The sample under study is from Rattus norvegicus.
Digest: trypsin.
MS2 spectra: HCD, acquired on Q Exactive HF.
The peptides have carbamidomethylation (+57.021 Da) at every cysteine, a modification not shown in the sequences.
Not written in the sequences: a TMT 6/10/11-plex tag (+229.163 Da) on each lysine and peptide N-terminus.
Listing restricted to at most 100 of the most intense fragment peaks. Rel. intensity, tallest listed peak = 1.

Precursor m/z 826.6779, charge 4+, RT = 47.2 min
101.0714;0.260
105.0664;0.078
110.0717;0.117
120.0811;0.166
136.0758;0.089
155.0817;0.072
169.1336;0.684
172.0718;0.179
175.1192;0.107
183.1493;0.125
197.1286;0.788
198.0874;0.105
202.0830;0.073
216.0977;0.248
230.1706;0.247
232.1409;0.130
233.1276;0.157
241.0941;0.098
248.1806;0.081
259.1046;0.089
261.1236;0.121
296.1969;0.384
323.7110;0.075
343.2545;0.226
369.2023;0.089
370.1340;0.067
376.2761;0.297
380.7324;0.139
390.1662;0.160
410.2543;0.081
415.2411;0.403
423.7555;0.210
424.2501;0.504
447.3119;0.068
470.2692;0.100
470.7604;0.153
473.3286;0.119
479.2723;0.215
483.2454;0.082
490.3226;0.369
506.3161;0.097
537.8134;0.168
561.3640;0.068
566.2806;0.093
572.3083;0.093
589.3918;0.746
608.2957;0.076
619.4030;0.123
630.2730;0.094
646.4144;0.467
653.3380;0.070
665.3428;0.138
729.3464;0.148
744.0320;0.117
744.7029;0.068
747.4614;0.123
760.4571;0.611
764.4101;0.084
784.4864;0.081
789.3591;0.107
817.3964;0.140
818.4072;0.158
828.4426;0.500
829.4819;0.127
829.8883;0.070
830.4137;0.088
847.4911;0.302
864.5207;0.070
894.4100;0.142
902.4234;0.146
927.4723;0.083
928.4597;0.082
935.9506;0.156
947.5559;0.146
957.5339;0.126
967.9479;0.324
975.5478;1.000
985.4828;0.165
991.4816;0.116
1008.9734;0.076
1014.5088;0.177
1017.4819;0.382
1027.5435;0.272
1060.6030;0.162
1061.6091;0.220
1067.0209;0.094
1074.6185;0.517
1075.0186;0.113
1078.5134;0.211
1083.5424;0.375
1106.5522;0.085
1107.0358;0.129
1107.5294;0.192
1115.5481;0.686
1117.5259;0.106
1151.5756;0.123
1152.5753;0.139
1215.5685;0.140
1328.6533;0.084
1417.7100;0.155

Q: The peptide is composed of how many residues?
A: The peptide has 27 residues.

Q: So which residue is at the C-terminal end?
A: R (arginine).

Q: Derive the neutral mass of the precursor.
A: 3302.682 Da, obtained as 4 × (m/z − 1.00728).

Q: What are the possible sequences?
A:
* IFVGNSQVPVVFENTDLHSYVVM(+15.99)NHGR, probability 0.99

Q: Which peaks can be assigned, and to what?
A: 975.5478: b7, 197.1286: int VP, 589.3918: b3, 1115.5481: y19++, 169.1336: int VP-CO, 760.4571: b5, 1074.6185: b8, 646.4144: b4, 296.1969: int VPV, 1017.4819: y17++, 1083.5424: y19-CH4SO++, 490.3226: b2, 967.9479: y16++, 847.4911: b6, 101.0714: Q immonium, 216.0977: int SQ, 230.1706: whole tag, 343.2545: b1, 1078.5134: y9, 1107.5294: y19-NH3++ isotope, 172.0718: int GN, 1014.5088: y9-CH4SO, 120.0811: F immonium, 985.4828: y17-CH4SO++, 935.9506: y16-CH4SO++, 729.3464: y6, 947.5559: a7, 894.4100: y15++, 1215.5685: y10, 1152.5753: y10-CH4SO isotope, 232.1409: y2, 1107.0358: y19-NH3++, 829.4819: b6-H2O, 957.5339: b7-H2O, 1151.5756: y10-CH4SO, 110.0717: H immonium, 744.0320: y19+++, 991.4816: y8, 175.1192: y1, 198.0874: int SQ-H2O, 241.0941: int GNS-H2O, 630.2730: y5, 1067.0209: y18++, 572.3083: int PVVFE, 566.2806: y5-CH4SO, 259.1046: int GNS, 369.2023: y3, 136.0758: Y immonium, 1328.6533: y11, 483.2454: y4, 1008.9734: y17-NH3++, 608.2957: y10++, 202.0830: int NS, 829.8883: y14++

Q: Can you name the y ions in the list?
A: y1, y2, y3, y4, y5, y6, y8, y9, y10, y11, y14, y15, y16, y17, y18 and y19.

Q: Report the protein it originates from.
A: Nidogen 1 (Nid1, F1LM84), residues 441 to 467.